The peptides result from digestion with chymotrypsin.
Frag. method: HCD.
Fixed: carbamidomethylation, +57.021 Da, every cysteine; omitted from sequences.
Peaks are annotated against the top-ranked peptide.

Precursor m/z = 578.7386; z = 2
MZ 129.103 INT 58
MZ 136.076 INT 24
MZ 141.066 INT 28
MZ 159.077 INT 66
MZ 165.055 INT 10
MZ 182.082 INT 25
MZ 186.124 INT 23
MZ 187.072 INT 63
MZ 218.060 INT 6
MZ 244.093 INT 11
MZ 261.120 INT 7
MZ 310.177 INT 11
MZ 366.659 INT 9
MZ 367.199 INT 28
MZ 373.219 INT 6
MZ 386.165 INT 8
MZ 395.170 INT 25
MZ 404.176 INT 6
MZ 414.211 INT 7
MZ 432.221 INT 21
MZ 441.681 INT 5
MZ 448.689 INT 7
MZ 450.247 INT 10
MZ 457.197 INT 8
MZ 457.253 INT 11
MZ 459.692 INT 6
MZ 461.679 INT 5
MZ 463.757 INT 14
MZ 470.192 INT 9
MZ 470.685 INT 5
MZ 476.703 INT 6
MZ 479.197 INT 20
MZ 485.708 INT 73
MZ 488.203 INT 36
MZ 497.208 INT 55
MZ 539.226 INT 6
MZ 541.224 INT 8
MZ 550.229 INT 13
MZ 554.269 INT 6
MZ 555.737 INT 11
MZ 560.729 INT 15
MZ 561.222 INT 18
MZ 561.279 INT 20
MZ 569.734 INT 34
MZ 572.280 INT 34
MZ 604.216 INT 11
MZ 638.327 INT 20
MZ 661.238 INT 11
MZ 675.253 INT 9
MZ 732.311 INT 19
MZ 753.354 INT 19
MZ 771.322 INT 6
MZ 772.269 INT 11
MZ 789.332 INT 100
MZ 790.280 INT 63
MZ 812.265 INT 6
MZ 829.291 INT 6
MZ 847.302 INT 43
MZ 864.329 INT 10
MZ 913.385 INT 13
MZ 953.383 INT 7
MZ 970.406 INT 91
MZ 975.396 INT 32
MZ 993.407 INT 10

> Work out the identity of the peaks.
y1 +Y: 182.082
y2 +K: 310.177
y3 +G: 367.199
y5 +RD: 638.327
y6 +D: 753.354
y7 +C: 913.385
y7(2+): 457.197
y8 +G: 970.406
y8(2+): 485.708
y9(2+) +E: 550.229
b2 +GE: 187.072
b3 +G: 244.093
b6 +CDR: 675.253
b7 +D: 790.280
b8 +G: 847.302
b9 +K: 975.396
b9(2+): 488.203
y8-NH3: 953.383
y8-H2O(2+): 476.703
y9-H2O(2+): 541.224
b7-H2O: 772.269
b8-H2O: 829.291
b9-H2O(2+): 479.197
a2: 159.077
precursor-H2O(2+): 569.734
int(GK): 186.124
int(GC): 218.060
int(RDGK): 457.253
imm. Y: 136.076

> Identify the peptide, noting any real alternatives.
- GEGCDRDGKY (prob. 99%)

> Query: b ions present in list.
b2, b3, b6, b7, b8 and b9.